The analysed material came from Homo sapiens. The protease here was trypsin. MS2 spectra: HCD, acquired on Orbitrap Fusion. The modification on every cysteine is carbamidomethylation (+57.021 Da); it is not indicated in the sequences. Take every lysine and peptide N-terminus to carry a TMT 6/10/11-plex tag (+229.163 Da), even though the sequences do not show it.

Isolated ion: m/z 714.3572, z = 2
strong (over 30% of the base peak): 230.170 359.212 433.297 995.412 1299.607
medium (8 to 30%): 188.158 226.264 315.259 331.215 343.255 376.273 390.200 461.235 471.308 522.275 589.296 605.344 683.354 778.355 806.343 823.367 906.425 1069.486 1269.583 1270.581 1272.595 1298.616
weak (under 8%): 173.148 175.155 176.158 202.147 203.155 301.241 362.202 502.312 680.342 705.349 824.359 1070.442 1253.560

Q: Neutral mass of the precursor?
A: Neutral mass = 2 × (m/z − 1.00728) = 1426.700 Da.

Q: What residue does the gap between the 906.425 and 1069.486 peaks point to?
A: For a gap of 163.061, the match is tyrosine (Y), with residue mass 163.063.

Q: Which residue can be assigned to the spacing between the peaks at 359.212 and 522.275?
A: The match is tyrosine (Y): gap 163.063, residue mass 163.063.

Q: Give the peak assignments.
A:
- 376.27: y1
- 433.30: y2
- 605.34: y4
- 906.43: y7
- 1069.49: y8
- 359.21: b1
- 522.28: b2
- 823.37: b5
- 995.41: b7
- 331.22: a1
- 705.35: precursor-H2O++
- 230.17: cleaved tag

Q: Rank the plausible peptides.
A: EYGEDGN(deam)GK
Probability correct: 98%
Lower-ranked matches: none close

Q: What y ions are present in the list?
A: y1, y2, y4, y7 and y8.

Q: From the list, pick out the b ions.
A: b1, b2, b5 and b7.

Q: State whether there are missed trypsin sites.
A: No missed sites.